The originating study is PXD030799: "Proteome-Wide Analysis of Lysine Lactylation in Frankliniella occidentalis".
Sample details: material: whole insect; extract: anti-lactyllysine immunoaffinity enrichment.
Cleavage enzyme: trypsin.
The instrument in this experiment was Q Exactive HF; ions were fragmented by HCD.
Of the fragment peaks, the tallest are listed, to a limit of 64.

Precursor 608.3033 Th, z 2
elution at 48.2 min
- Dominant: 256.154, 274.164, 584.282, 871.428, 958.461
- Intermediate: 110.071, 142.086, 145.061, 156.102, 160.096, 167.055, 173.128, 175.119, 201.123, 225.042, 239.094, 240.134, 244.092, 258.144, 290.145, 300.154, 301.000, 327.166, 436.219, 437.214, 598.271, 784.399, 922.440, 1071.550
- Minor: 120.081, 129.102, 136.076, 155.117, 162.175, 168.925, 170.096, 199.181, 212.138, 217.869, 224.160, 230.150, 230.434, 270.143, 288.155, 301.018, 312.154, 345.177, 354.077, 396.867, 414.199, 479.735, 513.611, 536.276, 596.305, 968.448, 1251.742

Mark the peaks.
175.119 y1 +R | 290.145 y2 +D | 437.214 y3 +F | 584.282 y4 +F | 784.399 y5 +K[+72.0211] | 871.428 y6 +S | 436.219 y6(2+) | 958.461 y7 +S | 479.735 y7(2+) | 1071.550 y8 +L | 536.276 y8(2+) | 145.061 b2 +GS | 258.144 b3 +L | 345.177 b4 +S | 240.134 b3-H2O | 327.166 b4-H2O | 414.199 b5-H2O | 230.150 a3 | 173.128 internal SL-CO | 201.123 internal SL | 270.143 internal SK[+72.0211]-H2O | 288.155 internal SK[+72.0211] | 120.081 immonium F

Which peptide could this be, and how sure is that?
GSLSSK[+72.0211]FFDR (confidence 90%)